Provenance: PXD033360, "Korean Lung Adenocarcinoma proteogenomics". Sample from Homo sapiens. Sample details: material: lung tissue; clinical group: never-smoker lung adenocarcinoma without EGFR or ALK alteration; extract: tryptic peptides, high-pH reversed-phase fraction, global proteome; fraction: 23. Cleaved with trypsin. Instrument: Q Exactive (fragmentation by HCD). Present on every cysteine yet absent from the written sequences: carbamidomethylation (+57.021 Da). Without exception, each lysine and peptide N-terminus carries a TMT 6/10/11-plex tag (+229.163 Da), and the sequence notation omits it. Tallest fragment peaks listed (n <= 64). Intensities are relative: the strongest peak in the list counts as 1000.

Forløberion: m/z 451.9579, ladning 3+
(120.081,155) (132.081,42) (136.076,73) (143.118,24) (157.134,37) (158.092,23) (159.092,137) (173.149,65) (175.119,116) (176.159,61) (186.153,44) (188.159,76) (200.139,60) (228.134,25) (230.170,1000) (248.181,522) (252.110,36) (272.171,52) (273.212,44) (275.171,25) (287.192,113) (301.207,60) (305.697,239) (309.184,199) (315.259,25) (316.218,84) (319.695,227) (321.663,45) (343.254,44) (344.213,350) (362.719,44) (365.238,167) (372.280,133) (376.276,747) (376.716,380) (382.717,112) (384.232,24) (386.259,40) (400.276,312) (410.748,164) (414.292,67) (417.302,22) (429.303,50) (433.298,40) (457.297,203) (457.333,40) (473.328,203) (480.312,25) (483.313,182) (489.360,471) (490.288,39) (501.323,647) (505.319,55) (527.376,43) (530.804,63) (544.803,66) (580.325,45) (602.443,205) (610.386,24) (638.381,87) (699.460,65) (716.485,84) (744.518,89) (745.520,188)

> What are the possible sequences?
GLTHNLLK
Match probability: 99%

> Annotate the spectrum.
376.276 -> y1, 489.360 -> y2, 602.443 -> y3, 716.485 -> y4, 287.192 -> b1, 400.276 -> b2, 501.323 -> b3, 638.381 -> b4, 319.695 -> b4++, 376.716 -> b5++, 699.460 -> y4-NH3, 483.313 -> b3-H2O, 372.280 -> a2, 473.328 -> a3, 610.386 -> a4, 200.139 -> internal-NL-CO, 228.134 -> internal-NL, 252.110 -> internal-HN, 230.170 -> cleaved tag

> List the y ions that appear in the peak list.
y1, y2, y3 and y4.

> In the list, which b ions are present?
b1, b2, b3, b4 and b5.

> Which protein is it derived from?
Protein mono-ADP-ribosyltransferase PARP14 (PARP14, Q460N5), residues 616 to 623.